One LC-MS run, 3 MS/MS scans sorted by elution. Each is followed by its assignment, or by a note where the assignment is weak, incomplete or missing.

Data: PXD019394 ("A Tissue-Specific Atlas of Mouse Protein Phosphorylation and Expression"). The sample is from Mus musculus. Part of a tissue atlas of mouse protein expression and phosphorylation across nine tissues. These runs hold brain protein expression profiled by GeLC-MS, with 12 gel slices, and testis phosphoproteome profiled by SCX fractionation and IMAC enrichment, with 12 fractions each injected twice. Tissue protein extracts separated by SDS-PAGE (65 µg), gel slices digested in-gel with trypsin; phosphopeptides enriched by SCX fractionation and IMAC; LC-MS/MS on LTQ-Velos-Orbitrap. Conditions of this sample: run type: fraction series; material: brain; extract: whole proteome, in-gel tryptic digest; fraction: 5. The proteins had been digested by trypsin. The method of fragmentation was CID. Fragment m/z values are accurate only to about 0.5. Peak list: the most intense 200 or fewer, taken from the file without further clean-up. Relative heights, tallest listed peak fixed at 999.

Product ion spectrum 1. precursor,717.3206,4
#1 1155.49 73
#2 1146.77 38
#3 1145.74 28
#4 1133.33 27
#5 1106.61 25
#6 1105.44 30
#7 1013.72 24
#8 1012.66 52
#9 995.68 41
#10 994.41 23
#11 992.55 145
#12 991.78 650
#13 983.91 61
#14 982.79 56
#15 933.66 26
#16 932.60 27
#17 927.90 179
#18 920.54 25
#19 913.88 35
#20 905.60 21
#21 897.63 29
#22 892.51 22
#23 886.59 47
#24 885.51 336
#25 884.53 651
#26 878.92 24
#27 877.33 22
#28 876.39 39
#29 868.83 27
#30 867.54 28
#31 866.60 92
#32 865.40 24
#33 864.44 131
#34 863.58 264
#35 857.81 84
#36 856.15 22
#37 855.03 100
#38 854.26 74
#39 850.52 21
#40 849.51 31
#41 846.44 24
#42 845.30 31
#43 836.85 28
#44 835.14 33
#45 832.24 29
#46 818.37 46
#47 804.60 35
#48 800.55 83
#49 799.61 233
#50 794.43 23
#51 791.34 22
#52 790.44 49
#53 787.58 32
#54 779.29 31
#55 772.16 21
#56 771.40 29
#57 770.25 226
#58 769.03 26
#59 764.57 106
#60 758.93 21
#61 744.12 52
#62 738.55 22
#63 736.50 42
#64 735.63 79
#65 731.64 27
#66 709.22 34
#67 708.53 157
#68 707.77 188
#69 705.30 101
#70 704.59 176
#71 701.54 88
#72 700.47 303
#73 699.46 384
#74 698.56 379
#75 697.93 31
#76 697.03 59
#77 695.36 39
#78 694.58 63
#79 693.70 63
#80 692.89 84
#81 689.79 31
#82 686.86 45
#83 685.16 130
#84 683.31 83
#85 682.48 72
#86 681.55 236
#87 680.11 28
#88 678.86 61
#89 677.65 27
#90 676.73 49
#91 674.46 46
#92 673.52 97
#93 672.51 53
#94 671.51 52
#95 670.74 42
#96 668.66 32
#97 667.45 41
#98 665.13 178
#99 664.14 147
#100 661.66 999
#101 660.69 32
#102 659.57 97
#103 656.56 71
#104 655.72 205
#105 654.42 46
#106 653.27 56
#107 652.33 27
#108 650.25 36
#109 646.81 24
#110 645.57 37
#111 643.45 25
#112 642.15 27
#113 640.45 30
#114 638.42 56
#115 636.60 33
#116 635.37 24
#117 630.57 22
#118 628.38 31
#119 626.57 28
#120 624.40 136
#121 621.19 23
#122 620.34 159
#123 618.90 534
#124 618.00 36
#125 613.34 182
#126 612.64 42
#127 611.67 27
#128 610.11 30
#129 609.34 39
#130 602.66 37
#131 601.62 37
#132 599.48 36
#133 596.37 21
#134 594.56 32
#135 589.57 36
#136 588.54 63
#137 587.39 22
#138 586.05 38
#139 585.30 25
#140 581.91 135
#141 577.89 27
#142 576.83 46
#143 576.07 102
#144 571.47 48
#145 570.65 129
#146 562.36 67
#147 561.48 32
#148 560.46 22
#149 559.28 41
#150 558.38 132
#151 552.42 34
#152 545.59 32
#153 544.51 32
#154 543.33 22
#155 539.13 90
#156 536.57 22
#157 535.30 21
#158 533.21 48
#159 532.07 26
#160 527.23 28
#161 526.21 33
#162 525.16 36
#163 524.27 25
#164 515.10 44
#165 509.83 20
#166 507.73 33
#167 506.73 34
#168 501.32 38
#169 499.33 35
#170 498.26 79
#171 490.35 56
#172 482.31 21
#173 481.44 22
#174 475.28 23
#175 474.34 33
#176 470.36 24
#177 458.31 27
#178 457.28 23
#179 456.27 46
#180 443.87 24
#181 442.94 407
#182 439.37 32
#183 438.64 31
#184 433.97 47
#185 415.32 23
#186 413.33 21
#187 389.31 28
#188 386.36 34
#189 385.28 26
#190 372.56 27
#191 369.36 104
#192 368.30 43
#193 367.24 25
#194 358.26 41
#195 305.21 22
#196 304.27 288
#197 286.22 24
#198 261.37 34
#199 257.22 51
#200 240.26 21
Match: M[Oxidation]QVDQEEPHTEEQ[Deamidated]QQQPQTPAENK [speculative, 25%]; alternatively M[Oxidation]QVDQEEPHTEEQQQQPQTPAENK with an M+1 precursor [speculative, 25%]; alternatively M[Oxidation]QVDQEEPHTEEQQ[Deamidated]QQPQTPAENK [speculative, 25%]; alternatively M[Oxidation]QVDQEEPHTEEQQQ[Deamidated]QPQTPAENK [speculative, 15%]
From protein: Heat shock 70 kDa protein 4 (Hspa4, Q61316)
Precursor neutral mass: 2865.253 Da
Peak identities, assuming the first:
- y5+, 558.38
- y6+, 659.57
- y8+, 884.53
- y8++, 442.94
- y12++, 699.46
- b7+, 876.39
- b15++, 927.90
- b16++, 991.78
- b14-H2O++, 855.03
- y5+ M+1, 559.28
- y6+ M+1, 660.69
- b7+ M+1, 877.33
- y8+ M+1, 885.51

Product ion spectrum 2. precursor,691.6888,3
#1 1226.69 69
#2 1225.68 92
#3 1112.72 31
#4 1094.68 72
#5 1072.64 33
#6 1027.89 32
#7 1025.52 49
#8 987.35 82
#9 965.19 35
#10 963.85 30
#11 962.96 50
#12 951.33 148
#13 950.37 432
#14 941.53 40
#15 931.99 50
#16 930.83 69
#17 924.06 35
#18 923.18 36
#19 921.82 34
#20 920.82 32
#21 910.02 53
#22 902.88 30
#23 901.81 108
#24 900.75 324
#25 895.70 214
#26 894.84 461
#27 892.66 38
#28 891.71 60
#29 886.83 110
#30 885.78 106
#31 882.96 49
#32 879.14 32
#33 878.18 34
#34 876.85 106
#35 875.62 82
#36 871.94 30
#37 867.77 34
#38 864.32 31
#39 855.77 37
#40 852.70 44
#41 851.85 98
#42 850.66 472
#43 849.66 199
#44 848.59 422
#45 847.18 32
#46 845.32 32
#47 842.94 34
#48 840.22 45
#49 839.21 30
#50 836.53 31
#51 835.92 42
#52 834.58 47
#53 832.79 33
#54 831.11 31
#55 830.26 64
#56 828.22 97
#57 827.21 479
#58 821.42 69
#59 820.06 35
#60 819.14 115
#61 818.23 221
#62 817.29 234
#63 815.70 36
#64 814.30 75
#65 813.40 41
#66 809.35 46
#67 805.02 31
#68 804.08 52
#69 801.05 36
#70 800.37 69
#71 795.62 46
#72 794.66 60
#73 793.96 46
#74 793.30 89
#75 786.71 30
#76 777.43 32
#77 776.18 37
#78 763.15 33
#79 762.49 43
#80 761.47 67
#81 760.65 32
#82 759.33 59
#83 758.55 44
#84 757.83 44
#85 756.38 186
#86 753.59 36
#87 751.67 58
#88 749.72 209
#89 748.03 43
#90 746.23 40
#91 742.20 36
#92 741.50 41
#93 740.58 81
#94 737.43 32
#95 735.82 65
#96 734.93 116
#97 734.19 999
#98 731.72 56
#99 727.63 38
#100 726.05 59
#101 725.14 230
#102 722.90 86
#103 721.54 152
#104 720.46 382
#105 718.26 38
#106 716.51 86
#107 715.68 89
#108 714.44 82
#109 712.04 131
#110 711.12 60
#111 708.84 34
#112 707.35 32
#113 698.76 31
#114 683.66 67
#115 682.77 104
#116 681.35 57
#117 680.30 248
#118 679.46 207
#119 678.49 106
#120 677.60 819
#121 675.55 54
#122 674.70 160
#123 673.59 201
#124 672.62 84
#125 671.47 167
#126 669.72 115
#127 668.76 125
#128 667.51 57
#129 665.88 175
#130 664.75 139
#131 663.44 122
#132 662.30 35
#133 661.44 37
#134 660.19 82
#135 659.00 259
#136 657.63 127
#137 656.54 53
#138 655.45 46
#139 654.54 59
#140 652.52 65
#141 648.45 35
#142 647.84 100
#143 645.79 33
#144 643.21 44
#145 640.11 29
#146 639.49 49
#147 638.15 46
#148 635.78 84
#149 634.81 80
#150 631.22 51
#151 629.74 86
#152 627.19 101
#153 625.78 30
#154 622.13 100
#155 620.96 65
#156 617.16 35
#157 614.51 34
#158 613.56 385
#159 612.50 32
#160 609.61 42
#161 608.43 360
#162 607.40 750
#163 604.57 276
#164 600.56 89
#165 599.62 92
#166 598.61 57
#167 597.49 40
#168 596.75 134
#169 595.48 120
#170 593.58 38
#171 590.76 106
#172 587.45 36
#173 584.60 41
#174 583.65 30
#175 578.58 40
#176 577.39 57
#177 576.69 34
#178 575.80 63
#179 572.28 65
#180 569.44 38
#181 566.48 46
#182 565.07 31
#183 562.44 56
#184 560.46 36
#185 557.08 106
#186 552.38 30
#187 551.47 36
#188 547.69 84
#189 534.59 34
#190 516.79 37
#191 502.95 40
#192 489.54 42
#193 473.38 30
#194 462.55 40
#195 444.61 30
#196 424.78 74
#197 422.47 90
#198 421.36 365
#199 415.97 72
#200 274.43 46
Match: N[Deamidated]GLPTSHTTDSLQLWFVR [good, 90%]
Elemental formula: C93H141N25O29
Calculated monoisotopic mass: 2072.0327 Da
Mass error: +5.7 ppm
From protein: Trafficking protein particle complex subunit 12 (Trappc12, Q8K2L8)
Precursor neutral mass: 2072.045 Da
Peak identities:
- y3+, 421.36
- y4+, 607.40
- y5+, 720.46
- y6+, 848.59
- y15++, 894.84
- b8+, 809.35
- b10+, 1025.52
- b11++, 557.08
- b12+, 1225.68
- b12++, 613.56
- b13++, 677.60
- b14++, 734.19
- b15++, 827.21
- b16++, 900.75
- b17++, 950.37
- y3+ M+1, 422.47
- y4+ M+1, 608.43
- y5+ M+1, 721.54
- y6+ M+1, 849.66
- b12+ M+1, 1226.69

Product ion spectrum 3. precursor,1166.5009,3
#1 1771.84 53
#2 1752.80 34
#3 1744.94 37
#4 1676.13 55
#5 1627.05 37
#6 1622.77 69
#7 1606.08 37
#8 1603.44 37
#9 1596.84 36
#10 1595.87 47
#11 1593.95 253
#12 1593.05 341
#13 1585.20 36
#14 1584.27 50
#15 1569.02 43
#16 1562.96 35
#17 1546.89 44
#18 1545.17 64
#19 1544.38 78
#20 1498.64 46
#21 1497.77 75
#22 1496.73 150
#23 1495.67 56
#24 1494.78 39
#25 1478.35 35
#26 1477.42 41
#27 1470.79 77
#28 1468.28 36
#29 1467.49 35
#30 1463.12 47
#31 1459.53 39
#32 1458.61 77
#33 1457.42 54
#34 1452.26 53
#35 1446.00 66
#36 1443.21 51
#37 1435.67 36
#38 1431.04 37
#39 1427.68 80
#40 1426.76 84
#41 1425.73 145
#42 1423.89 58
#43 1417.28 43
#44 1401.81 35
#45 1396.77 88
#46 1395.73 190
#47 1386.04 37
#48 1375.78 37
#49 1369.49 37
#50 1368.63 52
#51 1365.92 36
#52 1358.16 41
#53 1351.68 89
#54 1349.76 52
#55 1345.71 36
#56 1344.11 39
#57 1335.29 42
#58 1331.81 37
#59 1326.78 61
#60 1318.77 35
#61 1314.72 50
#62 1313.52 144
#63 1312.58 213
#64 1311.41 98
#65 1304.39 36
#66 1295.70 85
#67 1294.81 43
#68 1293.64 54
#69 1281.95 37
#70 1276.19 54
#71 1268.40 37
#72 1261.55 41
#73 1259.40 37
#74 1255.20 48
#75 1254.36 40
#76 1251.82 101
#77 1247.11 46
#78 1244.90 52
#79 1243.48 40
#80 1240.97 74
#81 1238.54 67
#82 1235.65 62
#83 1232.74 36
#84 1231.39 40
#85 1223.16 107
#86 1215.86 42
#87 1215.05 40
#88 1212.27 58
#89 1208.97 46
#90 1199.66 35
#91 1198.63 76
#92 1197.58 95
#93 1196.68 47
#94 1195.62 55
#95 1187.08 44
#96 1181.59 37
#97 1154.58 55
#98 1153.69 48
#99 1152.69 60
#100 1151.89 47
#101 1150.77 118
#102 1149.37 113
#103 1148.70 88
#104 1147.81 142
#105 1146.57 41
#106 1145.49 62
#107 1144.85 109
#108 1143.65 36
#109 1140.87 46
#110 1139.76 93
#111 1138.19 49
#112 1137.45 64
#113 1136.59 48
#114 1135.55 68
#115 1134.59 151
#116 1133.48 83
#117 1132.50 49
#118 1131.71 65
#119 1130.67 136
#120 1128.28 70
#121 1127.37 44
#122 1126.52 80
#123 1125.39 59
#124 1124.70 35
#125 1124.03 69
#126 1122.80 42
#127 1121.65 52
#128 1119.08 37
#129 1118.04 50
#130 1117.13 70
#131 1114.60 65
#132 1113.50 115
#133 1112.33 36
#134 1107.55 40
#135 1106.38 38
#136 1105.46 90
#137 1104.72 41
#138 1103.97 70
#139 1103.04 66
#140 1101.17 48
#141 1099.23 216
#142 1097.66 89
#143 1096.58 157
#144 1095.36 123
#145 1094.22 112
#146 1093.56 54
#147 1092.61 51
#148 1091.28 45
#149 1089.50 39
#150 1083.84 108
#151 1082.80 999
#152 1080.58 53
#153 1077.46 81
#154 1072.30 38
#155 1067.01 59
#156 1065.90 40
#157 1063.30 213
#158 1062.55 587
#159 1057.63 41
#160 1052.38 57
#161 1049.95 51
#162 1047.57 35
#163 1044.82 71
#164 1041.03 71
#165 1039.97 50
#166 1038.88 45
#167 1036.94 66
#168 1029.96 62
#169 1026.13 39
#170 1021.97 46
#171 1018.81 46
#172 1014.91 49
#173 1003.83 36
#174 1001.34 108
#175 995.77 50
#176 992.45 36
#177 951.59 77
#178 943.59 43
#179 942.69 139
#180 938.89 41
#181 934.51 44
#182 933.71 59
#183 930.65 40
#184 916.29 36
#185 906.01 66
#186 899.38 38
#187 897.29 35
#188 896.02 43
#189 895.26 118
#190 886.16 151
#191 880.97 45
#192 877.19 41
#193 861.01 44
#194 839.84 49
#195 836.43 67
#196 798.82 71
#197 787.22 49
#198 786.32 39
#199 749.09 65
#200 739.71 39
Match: SPQ[Deamidated]PPAEEDEDDFDDTLVAIDTYNC[Carbamidomethyl]DLHFK [tentative, 45%]; alternatively SPQPPAEEDEDDFDDTLVAIDTYNC[Carbamidomethyl]DLHFK with an M+1 precursor [speculative, 15%]
The extra dalton could be deamidation or an isotope peak.
Precursor neutral mass: 3496.481 Da
Peak identities, assuming the first:
- y8+, 1096.58
- y9+, 1197.58
- y10+, 1312.58
- y11+, 1425.73
- y12+, 1496.73
- y13+, 1595.87
- y18++, 1094.22
- y23++, 1395.73
- y27++, 1593.05
- y27+++, 1062.55
- y28+++, 1105.46
- b12+, 1311.41
- b13+, 1458.61
- b16++, 895.26
- b18++, 1001.34
- y8+ M+1, 1097.66
- y9+ M+1, 1198.63
- y10+ M+1, 1313.52
- y11+ M+1, 1426.76
- b13+ M+1, 1459.53
- y12+ M+1, 1497.77
- y13+ M+1, 1596.84